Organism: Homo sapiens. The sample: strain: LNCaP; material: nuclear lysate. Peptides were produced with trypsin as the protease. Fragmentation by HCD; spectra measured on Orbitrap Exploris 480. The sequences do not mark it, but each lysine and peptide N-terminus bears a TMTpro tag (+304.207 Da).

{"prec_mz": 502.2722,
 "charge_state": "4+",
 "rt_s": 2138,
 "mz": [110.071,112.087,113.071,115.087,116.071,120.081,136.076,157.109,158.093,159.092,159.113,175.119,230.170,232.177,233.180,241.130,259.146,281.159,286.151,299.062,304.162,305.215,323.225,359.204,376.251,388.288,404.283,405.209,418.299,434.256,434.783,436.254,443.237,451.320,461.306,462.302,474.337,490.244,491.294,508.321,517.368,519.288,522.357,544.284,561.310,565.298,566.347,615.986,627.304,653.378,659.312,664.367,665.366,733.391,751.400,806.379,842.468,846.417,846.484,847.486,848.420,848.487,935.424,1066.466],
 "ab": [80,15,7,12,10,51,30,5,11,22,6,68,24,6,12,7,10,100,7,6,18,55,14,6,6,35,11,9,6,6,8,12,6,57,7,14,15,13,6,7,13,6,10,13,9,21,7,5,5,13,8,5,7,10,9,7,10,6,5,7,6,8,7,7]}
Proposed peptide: WKMEFDTRER (0.99)
PTMs: only the fixed ones; Formula: C77[13C]14H142N20[15N]4O24S; Calculated mass: 2005.0701 Da; Precursor mass error: -5.2 ppm; Matched intensity: 43%; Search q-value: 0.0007; Protein match: NADH dehydrogenase [ubiquinone] iron-sulfur protein 4, mitochondrial (NDUFS4, O43181); Position in protein: 97-106; Order taken from the database: M3-D6, T7-R8
Peaks accounted for: 175.119 y1; 304.162 y2; 561.310 y4; 281.159 y4++; 491.294 b1; 462.302 b2++; 157.109 y1-H2O; 158.093 y1-NH3; 286.151 y2-H2O; 443.237 y3-NH3; 544.284 y4-NH3; 659.312 y5-NH3; 806.379 y6-NH3; 935.424 y7-NH3; 1066.466 y8-NH3; 112.087 imm(R-NH3); 120.081 imm(F); 159.092 imm(W); 305.215 tag ion